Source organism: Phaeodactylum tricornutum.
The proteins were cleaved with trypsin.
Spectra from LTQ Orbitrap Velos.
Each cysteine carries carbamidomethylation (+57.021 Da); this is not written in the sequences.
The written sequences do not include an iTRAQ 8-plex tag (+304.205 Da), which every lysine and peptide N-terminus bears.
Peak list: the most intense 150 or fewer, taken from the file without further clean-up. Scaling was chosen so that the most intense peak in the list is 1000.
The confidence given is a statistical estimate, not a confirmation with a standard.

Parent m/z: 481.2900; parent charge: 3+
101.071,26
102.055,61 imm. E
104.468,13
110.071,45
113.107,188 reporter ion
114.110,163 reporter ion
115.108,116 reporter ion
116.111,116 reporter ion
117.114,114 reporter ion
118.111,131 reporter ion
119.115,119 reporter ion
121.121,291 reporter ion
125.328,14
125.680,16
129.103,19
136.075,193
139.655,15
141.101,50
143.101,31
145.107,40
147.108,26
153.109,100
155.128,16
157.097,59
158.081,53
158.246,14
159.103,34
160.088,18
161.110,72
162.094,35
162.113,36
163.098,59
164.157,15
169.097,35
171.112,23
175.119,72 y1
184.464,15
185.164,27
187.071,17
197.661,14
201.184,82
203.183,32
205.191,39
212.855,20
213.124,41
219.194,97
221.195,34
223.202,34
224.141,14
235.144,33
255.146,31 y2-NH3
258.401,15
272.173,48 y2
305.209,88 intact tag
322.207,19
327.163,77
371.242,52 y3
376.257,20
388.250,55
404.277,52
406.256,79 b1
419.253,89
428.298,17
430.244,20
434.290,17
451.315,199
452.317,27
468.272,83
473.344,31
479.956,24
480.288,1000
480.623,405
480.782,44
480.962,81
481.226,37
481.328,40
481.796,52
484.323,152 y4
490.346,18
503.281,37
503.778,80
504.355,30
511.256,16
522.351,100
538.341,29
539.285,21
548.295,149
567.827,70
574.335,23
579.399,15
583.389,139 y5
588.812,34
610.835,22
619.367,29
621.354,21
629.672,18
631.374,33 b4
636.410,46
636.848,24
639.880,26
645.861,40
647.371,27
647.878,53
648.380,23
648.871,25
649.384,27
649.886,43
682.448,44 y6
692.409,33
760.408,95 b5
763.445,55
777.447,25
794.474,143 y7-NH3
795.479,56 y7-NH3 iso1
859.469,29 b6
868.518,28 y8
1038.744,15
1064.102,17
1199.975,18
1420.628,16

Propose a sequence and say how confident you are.
1) TPAGEVVIVPR | 99%